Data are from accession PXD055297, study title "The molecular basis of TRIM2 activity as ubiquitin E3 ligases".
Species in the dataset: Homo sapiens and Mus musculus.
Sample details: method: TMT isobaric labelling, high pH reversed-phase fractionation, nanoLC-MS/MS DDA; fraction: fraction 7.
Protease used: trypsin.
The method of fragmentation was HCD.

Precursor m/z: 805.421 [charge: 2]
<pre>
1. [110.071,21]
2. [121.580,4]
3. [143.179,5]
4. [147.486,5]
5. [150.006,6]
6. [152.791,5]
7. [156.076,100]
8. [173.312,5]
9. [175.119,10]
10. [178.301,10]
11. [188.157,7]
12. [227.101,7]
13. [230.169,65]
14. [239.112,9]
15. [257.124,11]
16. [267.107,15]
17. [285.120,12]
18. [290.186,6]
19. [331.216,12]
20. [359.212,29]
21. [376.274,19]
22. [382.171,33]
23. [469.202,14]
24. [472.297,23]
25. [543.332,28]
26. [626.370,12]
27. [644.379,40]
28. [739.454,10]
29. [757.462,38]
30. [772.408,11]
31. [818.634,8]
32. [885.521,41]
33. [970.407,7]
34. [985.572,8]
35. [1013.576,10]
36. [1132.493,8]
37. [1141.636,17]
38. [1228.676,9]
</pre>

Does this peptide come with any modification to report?
Yes: a TMT 6/10/11-plex tag on the N-terminus.

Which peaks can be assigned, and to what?
110.07 (immonium H) | 156.08 (y1) | 227.10 (internal PE) | 230.17 (cleaved tag) | 257.12 (internal QQ) | 267.11 (y2-H2O) | 285.12 (y2) | 331.22 (a1) | 359.21 (b1) | 382.17 (y3) | 469.20 (y4) | 472.30 (b2) | 543.33 (b3) | 626.37 (b4-H2O) | 644.38 (b4) | 739.45 (b5-H2O) | 757.46 (b5) | 885.52 (b6) | 1013.58 (b7) | 1141.64 (b8) | 1228.68 (b9)

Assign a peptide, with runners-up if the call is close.
(tmt)-ELATLQQQSPEH
Estimated confidence: 0.99
Also possible: none

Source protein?
Ras GTPase-activating-like protein IQGAP1 (Iqgap1, Q9JKF1, Mus musculus), residues 432 to 443.

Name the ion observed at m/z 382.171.
At m/z 382.171: y3, corresponding to the last 3 residues (PEH), charge 1+.

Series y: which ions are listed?
y1, y2, y3 and y4.